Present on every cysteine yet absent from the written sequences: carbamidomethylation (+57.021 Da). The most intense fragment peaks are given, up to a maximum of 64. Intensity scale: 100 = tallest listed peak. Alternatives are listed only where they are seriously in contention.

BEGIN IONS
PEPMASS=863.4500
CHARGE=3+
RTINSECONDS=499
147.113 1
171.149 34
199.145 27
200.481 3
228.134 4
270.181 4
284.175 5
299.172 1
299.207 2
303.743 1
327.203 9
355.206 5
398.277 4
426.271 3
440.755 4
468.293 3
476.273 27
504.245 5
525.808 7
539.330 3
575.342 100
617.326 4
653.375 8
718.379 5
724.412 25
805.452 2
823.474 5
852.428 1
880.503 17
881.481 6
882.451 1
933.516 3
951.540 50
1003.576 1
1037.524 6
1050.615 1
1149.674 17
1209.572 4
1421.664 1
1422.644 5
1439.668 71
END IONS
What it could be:
  EFTPQM(ox)QAAYQKVVAGVANALAHK (very strong)
PTMs: oxidation on M6 | Chemical formula: C115H182N32O34S | Precursor mass error: +2.5 ppm | Cleavages seen: 12 of 23 | Protein: Hemoglobin subunit delta (HBD, P02042) | Position in protein: 122-145 | Organism: Homo sapiens | Residues the ladder does not order: E1-K12
Interpreted peaks: {"147.113": "y1", "284.175": "y2", "355.206": "y3", "468.293": "y4", "539.330": "y5", "653.375": "y6", "724.412": "y7", "823.474": "y8", "880.503": "y9", "440.755": "y9^2+", "951.540": "y10", "476.273": "y10^2+", "1050.615": "y11", "525.808": "y11^2+", "1149.674": "y12", "575.342": "y12^2+", "1439.668": "b12", "1421.664": "b12-18", "1422.644": "b12-17", "171.149": "VV-28 internal", "199.145": "VV internal", "228.134": "VAG internal", "270.181": "VVA internal", "299.172": "NAL internal", "327.203": "VVAG internal", "398.277": "KVVA internal"}

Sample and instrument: The sample material stems from Homo sapiens. The digesting enzyme was trypsin. Fragmentation method: HCD.